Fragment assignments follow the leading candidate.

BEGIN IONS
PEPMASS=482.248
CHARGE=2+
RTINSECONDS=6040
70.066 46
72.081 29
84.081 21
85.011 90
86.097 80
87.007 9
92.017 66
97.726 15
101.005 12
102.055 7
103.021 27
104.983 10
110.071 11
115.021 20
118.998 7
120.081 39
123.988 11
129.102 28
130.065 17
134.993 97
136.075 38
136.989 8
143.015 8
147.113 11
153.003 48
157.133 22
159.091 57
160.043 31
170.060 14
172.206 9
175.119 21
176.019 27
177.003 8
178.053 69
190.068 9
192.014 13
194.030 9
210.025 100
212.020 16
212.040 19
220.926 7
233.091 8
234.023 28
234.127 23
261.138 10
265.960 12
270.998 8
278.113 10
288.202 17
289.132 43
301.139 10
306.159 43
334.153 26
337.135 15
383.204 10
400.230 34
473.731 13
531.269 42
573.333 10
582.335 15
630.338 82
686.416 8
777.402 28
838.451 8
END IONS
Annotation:
70.066  P immonium
72.081  V immonium
120.081  F immonium
159.091  W immonium
175.119  y1
306.159  a2
334.153  b2
383.204  y4-NH3
400.230  y4
473.731  parent-NH3++
531.269  y5
630.338  y6
777.402  y7
Likeliest peptide: WFVMGPAR (99%)
Mods: none
Formula: C46H66N12O9S
Explained intensity: 28%
Backbone bonds with an ion: 5 of 7
Protein: Bifunctional arginine demethylase and lysyl-hydroxylase JMJD6 (JMJD6, Q9VD28)
Species: Drosophila melanogaster
Order not fixed by the main ion series: G5-A7

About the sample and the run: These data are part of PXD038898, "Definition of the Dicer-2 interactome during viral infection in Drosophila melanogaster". The material is from Drosophila melanogaster. Whole flies lysed, anti-GFP immunoprecipitation (uMACS), methanol/ammonium acetate precipitation, reduction-alkylation, trypsin digestion; nanoLC C18 reversed-phase, Q Exactive Plus, positive mode DDA, HCD; spectral counting. Conditions of this sample: material: whole adult flies; extract: anti-GFP immunoprecipitate. Peptides were produced with trypsin as the protease.